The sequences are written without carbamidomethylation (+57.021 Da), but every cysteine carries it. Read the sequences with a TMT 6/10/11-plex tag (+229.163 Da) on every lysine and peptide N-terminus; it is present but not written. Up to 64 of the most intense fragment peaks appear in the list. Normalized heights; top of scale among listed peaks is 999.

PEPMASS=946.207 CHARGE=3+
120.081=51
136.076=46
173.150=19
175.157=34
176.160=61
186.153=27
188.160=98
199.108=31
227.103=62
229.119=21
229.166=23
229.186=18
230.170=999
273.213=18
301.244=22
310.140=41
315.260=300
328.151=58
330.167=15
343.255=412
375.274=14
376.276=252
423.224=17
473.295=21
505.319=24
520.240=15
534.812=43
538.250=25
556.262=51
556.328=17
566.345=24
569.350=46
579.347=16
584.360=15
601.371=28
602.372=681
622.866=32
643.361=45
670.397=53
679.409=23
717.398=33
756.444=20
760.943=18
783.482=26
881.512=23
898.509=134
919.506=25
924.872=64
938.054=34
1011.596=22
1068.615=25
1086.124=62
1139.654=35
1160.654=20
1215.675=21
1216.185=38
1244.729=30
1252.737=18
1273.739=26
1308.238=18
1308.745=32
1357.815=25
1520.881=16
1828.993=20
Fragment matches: 376.276 [y1] | 505.319 [y2] | 602.372 [y3] | 717.398 [y4] | 343.255 [b1] | 569.350 [b3] | 670.397 [b4] | 783.482 [b5] | 898.509 [b6] | 1011.596 [b7] | 1068.615 [b8] | 1139.654 [b9] | 1252.737 [b10] | 584.360 [y3-18] | 1244.729 [y7-64] | 1357.815 [y8-64] | 1520.881 [y9-64] | 315.260 [a1] | 924.872 [parent-64^3+] | 199.108 [PE-28 internal] | 227.103 [PE internal] | 229.119 [ID internal] | 310.140 [PET-18 internal] | 328.151 [PET internal] | 330.167 [TID internal] | 473.295 [KD internal] | 556.262 [PETID internal] | 136.076 [immonium Y] | 230.170 [whole tag]
Interpretation: LPETIDLGALYLSM[Oxidation]KDPEK (confidence 99%)
Explained intensity: 78% | Protein: Pleckstrin (Plek, Q9JHK5) | Organism: Mus musculus | Measured neutral mass: 2835.599 Da

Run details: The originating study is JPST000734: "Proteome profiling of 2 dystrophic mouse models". Sample origin: Mus musculus. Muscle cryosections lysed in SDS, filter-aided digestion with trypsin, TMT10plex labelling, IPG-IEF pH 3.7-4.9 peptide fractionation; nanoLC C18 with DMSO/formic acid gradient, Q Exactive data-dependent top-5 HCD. Recorded for this sample: strain: C57BL/6 background; material: tibialis anterior muscle; health: mixed: healthy and Duchenne muscular dystrophy models; time: 16 weeks of age; multiplexed genotypes: wild type, mdx, mdx52 (3 mice each); fraction: IEF fraction 35. Digestion of the proteins employed trypsin. The measurements used Q Exactive as the mass spectrometer and HCD for fragmentation.